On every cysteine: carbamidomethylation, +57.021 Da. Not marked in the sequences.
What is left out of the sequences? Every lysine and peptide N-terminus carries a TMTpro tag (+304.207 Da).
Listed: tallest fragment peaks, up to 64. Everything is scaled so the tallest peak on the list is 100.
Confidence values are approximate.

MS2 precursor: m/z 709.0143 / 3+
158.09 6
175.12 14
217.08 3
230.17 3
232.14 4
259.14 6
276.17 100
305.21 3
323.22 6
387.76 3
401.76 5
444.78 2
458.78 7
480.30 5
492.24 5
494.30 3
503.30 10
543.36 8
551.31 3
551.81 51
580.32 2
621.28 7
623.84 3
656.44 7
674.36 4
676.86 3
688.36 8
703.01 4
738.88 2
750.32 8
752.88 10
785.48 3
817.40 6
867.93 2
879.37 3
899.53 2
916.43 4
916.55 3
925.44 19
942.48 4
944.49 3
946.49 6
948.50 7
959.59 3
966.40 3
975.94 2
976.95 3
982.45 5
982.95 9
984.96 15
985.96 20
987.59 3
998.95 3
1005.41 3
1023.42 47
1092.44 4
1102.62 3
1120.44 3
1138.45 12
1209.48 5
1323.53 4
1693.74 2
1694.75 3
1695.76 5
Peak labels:
mz,ion
175.12,y(1) +R
276.17,y(2) +T
492.24,y(4) +TD
621.28,y(5) +E
750.32,y(6) +E
879.37,y(7) +E
966.40,y(8) +S
1023.42,y(9) +G
1138.45,y(10) +D
1209.48,y(11) +A
1323.53,y(12) +N
401.76,b(4)^2+
916.55,b(5) +N
458.78,b(5)^2+
987.59,b(6) +A
494.30,b(6)^2+
1102.62,b(7) +D
551.81,b(7)^2+
580.32,b(8)^2+ +G
623.84,b(9)^2+ +S
688.36,b(10)^2+ +E
752.88,b(11)^2+ +E
817.40,b(12)^2+ +E
867.93,b(13)^2+ +T
925.44,b(14)^2+ +D
158.09,y(1)-17
259.14,y(2)-17
1005.41,y(9)-18
1120.44,y(10)-18
543.36,b(2)-17
656.44,b(3)-17
785.48,b(4)-17
899.53,b(5)-17
916.43,b(14)-18^2+
959.59,a(6)
703.01,precursor-18^3+
217.08,int(SE)
305.21,tag ion
Peptide matches:
1. RVIENADGSEEETDTR	99%
Chemical formula: C79[13C]7H142N24[15N]2O36 | Precursor error: -2.1 ppm | Backbone bonds with an ion: 12 of 15 | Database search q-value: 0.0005 | Observed mass: 2124.021 Da | Residues the ladder does not order: R1-E4

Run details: Organism of origin: Homo sapiens. Proteins were proteolysed with trypsin. Acquisition: HCD on Orbitrap Exploris 480.